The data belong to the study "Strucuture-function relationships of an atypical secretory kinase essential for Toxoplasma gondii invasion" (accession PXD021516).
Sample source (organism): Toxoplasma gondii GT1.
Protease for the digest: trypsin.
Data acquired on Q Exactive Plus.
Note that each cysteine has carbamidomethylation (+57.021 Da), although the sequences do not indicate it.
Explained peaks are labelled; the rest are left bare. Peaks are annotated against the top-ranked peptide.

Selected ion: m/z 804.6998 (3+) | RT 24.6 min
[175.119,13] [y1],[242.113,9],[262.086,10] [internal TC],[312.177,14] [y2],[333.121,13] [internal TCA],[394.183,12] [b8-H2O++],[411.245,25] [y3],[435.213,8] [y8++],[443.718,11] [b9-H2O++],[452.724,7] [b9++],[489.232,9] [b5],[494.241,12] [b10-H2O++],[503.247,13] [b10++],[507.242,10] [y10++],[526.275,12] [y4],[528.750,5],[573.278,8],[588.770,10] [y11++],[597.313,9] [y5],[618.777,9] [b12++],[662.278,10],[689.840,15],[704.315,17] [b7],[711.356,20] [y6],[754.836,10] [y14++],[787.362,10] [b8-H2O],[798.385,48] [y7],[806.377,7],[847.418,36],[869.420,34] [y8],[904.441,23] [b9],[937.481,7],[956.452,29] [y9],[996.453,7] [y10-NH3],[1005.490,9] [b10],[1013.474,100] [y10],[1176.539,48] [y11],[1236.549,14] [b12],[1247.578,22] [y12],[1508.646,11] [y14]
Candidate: ASSKDSQTVTCAYGSASNADVHR
Confidence in the match: near certain, 99%
Could also be: none close
Mods: only the fixed ones; Chemical formula: C96H154N32O39S; Calculated mass: 2411.0772 Da; Precursor error: +0.2 ppm; Matched intensity: 86%; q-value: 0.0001; Species: Toxoplasma gondii; Precursor neutral mass: 2411.078 Da; Stretches of unproven order: A1-D5, S6-Q7, T8-V9